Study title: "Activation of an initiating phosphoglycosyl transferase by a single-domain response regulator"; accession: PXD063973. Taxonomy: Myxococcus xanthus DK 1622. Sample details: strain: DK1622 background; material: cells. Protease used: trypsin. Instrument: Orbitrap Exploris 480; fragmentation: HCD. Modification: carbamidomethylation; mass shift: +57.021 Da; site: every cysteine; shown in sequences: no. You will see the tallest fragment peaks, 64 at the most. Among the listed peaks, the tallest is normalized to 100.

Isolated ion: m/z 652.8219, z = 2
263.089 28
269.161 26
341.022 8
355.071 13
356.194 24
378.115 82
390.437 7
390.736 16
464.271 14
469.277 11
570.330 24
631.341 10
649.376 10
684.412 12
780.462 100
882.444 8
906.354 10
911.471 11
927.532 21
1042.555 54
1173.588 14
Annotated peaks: 269.161 y2 +HL | 356.194 y3 +S | 469.277 y4 +L | 570.330 y5 +T | 780.462 y7 +PL | 390.736 y7 2+ | 927.532 y8 +F | 464.271 y8 2+ | 1042.555 y9 +D | 1173.588 y10 +M | 263.089 b2 +MM | 378.115 b3 +D
Best hit: MMDFPLTLSHL (99%)
Elemental formula: C59H93N13O16S2; Error: -0.9 ppm; Backbone bonds with an ion: 8 of 10; From protein: Medium-chain fatty acid--CoA ligase (alkK, Q1CYM5); Precursor neutral mass: 1303.629 Da; Cleavage: one end was not made by the enzyme; Order not fixed by the main ion series: P5-L6, H10-L11